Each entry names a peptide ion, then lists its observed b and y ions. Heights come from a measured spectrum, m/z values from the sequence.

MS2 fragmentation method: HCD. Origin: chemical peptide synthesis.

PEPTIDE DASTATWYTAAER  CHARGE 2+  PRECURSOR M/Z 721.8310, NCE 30
175.119 15 "y1"
187.071 25 "b2"
274.103 10 "b3"
304.162 5 "y2"
375.151 5 "b4"
375.199 11 "y3"
446.188 3 "b5"
446.236 13 "y4"
547.283 44 "y5"
710.347 92 "y6"
896.426 81 "y7"
997.474 100 "y8"
1068.511 49 "y9"
1169.559 14 "y10"
1256.591 10 "y11"

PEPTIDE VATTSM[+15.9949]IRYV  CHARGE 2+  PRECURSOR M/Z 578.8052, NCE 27
118.086 3 "y1"
171.113 100 "b2"
272.160 30 "b3"
281.150 18 "y2"
373.208 3 "b4"
392.705 11 "y6++"
437.251 31 "y3"
438.734 5 "b8++"
443.229 15 "y7++"
460.240 2 "b5"
493.752 71 "y8++"
520.266 47 "b9++"
529.271 11 "y9++"
550.335 29 "y4"
607.276 3 "b6"
697.370 20 "y5"
784.402 71 "y6"
876.461 10 "b8"
885.450 53 "y7"
986.498 82 "y8"
1039.524 4 "b9"
1057.535 27 "y9"

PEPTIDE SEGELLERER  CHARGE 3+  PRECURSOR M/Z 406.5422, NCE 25
175.119 1 "y1"
217.082 9 "b2"
351.698 2 "y5++"
408.240 6 "y6++"
472.762 3 "y7++"
501.272 100 "y8++"
565.794 12 "y9++"

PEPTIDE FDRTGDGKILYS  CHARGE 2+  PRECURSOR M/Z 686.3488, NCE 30
263.103 3 "b2"
269.113 51 "y2"
382.197 8 "y3"
419.204 7 "b3"
439.212 43 "b8++"
495.281 2 "y4"
495.754 100 "b9++"
520.251 3 "b4"
552.296 86 "b10++"
555.301 12 "y10++"
577.273 34 "b5"
633.828 49 "b11++"
680.398 6 "y6"
692.300 41 "b6"
749.321 17 "b7"
877.416 59 "b8"
953.494 2 "y9"
990.500 44 "b9"
1103.584 27 "b10"

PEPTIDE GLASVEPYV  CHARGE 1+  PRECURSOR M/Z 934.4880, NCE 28
171.113 5 "b2"
242.150 5 "b3"
281.150 37 "y2"
329.182 10 "b4"
378.202 100 "y3"
428.250 5 "b5"
507.245 16 "y4"
557.293 9 "b6"
817.409 6 "b8"

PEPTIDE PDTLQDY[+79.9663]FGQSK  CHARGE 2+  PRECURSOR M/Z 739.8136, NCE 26
147.113 16 "y1"
213.087 53 "b2"
234.145 36 "y2"
314.135 81 "b3"
362.203 8 "y3"
419.225 26 "y4"
427.219 35 "b4"
526.708 11 "y8++"
555.277 33 "b5"
566.293 33 "y5"
583.250 7 "y9++"
633.774 17 "y10++"
670.304 28 "b6"
809.323 48 "y6"
913.334 12 "b7"
924.350 100 "y7"
1052.408 42 "y8"
1060.402 7 "b8"
1117.424 2 "b9"
1165.493 43 "y9"
1245.482 13 "b10"
1266.540 42 "y10"
1332.514 6 "b11"
1381.567 21 "y11"